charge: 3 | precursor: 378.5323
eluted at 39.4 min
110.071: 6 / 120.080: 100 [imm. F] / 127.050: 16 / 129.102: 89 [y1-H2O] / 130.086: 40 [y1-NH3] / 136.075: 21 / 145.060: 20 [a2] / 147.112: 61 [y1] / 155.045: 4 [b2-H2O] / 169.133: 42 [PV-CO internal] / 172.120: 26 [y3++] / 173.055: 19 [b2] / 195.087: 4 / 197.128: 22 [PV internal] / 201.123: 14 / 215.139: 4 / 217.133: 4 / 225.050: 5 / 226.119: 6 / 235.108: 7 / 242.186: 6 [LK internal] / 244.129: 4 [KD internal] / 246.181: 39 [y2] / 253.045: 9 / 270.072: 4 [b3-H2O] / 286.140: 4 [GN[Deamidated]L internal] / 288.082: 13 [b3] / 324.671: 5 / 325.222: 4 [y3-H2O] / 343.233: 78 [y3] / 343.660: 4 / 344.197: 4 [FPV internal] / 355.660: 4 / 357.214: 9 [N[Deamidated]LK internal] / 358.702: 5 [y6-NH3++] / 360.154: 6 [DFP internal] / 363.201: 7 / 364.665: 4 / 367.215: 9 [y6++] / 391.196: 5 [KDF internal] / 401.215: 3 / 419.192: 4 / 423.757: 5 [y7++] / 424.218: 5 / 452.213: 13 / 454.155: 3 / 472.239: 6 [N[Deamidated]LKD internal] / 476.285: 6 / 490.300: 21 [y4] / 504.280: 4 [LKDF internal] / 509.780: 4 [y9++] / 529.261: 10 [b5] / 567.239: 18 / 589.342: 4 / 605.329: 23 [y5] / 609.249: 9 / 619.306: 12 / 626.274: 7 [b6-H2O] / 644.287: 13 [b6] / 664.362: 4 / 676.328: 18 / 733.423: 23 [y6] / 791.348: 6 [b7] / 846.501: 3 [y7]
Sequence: DGN[Deamidated]LKDFPVK (prob. 0.99)
Formula: C51H80N12O17; Intensity explained: 77%; Cleavages seen: 9 of 9

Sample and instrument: The biological source of the sample is Homo sapiens. Digest: trypsin. The fragments were produced by HCD.